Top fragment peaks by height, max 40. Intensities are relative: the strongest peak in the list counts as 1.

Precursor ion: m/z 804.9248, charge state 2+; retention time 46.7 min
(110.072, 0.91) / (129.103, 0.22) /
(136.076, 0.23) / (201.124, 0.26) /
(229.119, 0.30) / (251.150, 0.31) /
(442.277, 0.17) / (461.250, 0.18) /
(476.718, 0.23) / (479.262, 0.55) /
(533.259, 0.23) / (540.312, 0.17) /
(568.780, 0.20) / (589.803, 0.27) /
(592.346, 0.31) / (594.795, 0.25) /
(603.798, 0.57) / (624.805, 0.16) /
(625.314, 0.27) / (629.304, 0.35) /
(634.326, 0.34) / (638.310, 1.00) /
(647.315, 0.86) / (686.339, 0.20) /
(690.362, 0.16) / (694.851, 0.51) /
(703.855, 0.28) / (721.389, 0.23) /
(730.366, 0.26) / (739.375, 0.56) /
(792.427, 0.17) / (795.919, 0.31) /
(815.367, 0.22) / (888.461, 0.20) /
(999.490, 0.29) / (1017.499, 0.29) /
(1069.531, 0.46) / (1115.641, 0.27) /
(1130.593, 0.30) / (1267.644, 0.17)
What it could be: {"EVIHLEAGGYHSLAL": "99%"}
Modified residues: none | Calculated monoisotopic mass: 1607.8308 Da | Intensity explained: 78% | Protein: Alsin (ALS2, Q96Q42) | Location: 560-574 | Protein's organism: Homo sapiens
Assigned peaks:
mz,ion
110.072,H immonium
136.076,Y immonium
201.124,a2
229.119,b2
251.150,int. IH
461.250,b4-H2O
479.262,b4
540.312,y5
592.346,b5
594.795,b11-H2O++
603.798,b11++
634.326,y12++
638.310,b12-H2O++
647.315,b12++
694.851,b13-H2O++
703.855,b13++
721.389,b6
730.366,b14-H2O++
739.375,b14++
792.427,b7
795.919,parent-H2O++
888.461,y9
999.490,y10-H2O
1017.499,y10
1069.531,b10
1130.593,y11
1267.644,y12

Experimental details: The sample was taken from Homo sapiens. The fragments were produced by HCD.